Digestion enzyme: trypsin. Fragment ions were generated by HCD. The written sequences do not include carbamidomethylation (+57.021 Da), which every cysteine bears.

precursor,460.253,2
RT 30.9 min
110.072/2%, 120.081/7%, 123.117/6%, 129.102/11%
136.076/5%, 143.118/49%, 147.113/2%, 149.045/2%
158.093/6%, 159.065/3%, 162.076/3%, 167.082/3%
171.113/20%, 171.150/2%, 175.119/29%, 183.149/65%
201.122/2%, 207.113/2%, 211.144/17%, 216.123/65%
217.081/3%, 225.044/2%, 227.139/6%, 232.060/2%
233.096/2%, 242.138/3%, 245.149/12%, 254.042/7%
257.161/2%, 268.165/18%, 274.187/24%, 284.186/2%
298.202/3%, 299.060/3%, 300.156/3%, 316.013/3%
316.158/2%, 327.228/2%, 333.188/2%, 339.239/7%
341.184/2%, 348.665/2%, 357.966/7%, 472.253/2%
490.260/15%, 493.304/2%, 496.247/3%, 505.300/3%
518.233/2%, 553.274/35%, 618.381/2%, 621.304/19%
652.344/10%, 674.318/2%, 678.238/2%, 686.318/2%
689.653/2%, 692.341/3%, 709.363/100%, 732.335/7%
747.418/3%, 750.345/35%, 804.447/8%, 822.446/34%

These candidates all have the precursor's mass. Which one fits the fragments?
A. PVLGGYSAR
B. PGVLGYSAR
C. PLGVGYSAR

C fits best.

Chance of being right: 99%
Fragment assignments:
m/z 136.076: Imm-Y
m/z 143.118: int LG-CO
m/z 158.093: y1-NH3
m/z 171.113: int LG
m/z 175.119: y1
m/z 183.149: a2
m/z 211.144: b2
m/z 268.165: b3
m/z 316.158: y3-NH3
m/z 333.188: y3
m/z 496.247: y4
m/z 553.274: y5
m/z 652.344: y6
m/z 692.341: y7-NH3
m/z 709.363: y7
m/z 822.446: y8